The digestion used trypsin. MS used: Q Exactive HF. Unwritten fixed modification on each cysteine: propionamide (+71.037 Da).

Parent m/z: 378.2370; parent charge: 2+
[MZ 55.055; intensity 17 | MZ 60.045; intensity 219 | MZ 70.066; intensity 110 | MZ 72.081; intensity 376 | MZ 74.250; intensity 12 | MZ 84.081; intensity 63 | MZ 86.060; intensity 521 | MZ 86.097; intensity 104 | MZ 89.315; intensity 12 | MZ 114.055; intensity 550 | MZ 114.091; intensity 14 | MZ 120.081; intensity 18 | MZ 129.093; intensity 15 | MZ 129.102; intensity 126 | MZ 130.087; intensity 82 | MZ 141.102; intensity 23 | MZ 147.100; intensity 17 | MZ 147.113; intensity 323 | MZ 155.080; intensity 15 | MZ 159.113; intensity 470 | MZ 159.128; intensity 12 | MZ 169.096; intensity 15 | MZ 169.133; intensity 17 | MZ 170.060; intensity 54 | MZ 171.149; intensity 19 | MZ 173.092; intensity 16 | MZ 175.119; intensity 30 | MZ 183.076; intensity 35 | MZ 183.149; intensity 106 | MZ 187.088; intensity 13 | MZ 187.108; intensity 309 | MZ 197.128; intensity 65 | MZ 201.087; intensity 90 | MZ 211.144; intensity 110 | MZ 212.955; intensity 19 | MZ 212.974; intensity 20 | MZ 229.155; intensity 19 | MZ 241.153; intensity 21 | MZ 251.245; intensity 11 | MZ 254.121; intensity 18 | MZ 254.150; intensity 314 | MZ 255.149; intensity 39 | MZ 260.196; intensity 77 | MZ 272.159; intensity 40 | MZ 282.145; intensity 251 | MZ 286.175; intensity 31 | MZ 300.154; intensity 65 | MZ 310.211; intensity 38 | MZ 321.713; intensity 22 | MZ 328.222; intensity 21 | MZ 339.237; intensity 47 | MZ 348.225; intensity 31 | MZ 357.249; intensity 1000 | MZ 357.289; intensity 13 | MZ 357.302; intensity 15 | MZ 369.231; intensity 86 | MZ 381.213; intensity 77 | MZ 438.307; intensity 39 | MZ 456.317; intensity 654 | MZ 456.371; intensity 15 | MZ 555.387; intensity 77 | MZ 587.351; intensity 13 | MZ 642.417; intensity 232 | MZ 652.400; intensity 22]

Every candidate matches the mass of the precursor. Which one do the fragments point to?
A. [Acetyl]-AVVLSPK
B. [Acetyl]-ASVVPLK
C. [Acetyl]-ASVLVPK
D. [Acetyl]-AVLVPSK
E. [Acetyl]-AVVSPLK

[Acetyl]-ASVVPLK, choice B.

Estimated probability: 0.99
Annotation: 60.045 -> imm. S, 70.066 -> imm. P, 72.081 -> imm. V, 84.081 -> imm. K-NH3, 86.060 -> a1, 86.097 -> imm. L/I, 114.055 -> b1, 129.102 -> y1-H2O, 130.087 -> y1-NH3, 147.113 -> y1, 159.113 -> internal SV-CO, 169.096 -> internal SV-H2O, 169.133 -> internal VP-CO, 173.092 -> a2, 183.076 -> b2-H2O, 183.149 -> internal PL-CO, 187.108 -> internal SV, 197.128 -> internal VP, 201.087 -> b2, 211.144 -> internal PL, 260.196 -> y2, 272.159 -> a3, 282.145 -> b3-H2O, 286.175 -> internal SVV, 300.154 -> b3, 310.211 -> internal VPL, 321.713 -> y6++, 339.237 -> y3-H2O, 357.249 -> y3, 369.231 -> parent-H2O++, 381.213 -> b4-H2O, 438.307 -> y4-H2O, 456.317 -> y4, 555.387 -> y5, 642.417 -> y6